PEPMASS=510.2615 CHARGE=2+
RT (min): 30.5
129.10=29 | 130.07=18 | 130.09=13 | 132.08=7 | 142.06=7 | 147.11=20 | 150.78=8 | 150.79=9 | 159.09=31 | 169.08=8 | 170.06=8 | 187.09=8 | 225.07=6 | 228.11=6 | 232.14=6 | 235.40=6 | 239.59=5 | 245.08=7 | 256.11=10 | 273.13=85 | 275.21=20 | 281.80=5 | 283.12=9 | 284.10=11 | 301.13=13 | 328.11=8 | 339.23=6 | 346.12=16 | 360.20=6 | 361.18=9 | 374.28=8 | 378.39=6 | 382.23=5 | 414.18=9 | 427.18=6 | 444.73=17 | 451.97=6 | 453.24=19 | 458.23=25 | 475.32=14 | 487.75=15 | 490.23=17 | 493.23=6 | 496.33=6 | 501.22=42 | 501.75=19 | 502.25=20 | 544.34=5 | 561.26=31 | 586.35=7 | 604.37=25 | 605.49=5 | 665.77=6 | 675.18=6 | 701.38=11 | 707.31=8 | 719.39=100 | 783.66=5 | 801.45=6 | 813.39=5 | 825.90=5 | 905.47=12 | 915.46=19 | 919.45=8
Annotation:
y1 147.11
y2 275.21
y3 374.28
y4 475.32
y5 604.37
y6 719.39
y6^2 360.20
y7 905.47
y7^2 453.24
b2 301.13
y1-H2O 129.10
y1-NH3 130.09
y5-H2O 586.35
y6-H2O 701.38
y7-NH3^2 444.73
b2-H2O 283.12
b2-NH3 284.10
a2 273.13
precursor-NH3^2 501.75
internal-DE 245.08
internal-DET-H2O 328.11
internal-DET 346.12
W immonium 159.09
precursor-NH3^2 isotope 502.25
Call: NWDETVKK (prob. 99%)
Elemental formula: C45H70N12O15
Calculated mass: 1018.5084 Da
Precursor error: +0.1 ppm
Share of listed intensity explained: 58%
Backbone bonds with an ion: 7 of 7
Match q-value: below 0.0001
Protein match: Protein disulfide-isomerase (PDI, O48949)
Protein positions: 58-65
Species: Chlamydomonas reinhardtii
Residues the ladder does not order: none

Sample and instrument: The specimen is from Chlamydomonas reinhardtii. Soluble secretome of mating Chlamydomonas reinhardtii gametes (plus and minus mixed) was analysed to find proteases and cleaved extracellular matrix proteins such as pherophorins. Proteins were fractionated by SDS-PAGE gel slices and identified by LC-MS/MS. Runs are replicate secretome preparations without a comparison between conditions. The sample: material: soluble secretome of mating gametes; extract: SDS-PAGE gel slice, tryptic digest. Cleavage enzyme: trypsin. The instrument in this experiment was Orbitrap Fusion.